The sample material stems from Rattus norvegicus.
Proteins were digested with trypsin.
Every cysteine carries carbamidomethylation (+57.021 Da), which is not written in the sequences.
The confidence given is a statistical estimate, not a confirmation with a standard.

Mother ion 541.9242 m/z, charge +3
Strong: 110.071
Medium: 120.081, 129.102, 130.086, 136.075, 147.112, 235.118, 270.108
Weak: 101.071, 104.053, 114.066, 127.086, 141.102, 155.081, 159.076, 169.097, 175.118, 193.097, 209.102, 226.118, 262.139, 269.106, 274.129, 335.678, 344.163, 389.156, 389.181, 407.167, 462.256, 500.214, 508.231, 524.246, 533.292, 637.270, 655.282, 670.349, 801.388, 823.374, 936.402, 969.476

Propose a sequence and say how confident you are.
HPGDFTPAMHASLDK
Assignment confidence: very high
Competing matches: none

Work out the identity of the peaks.
| m/z | ion |
|---|---|
| 104.053 | immonium M |
| 110.071 | immonium H |
| 120.081 | immonium F |
| 127.086 | int PG-CO |
| 129.102 | y1-H2O |
| 130.086 | y1-NH3 |
| 141.102 | int PA-CO |
| 147.112 | y1 |
| 155.081 | int PG |
| 159.076 | int AS |
| 169.097 | int PA |
| 209.102 | int HA |
| 235.118 | b2 |
| 262.139 | y2 |
| 269.106 | int MH |
| 270.108 | int PGD |
| 274.129 | b3-H2O |
| 335.678 | y6(2+) |
| 389.156 | b4-H2O |
| 407.167 | b4 |
| 462.256 | y4 |
| 508.231 | int PAMHA |
| 533.292 | y5 |
| 637.270 | b6-H2O |
| 655.282 | b6 |
| 670.349 | y6 |
| 801.388 | y7 |
| 823.374 | b8 |
| 936.402 | b9-H2O |
| 969.476 | y9 |

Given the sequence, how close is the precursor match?
The expected m/z is 541.9243, making the error -0.2 ppm.

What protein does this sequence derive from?
Hemoglobin subunit alpha-1/2 (Hba1, P01946), residues 114 to 128 (not unique: other genes encoding it, 4).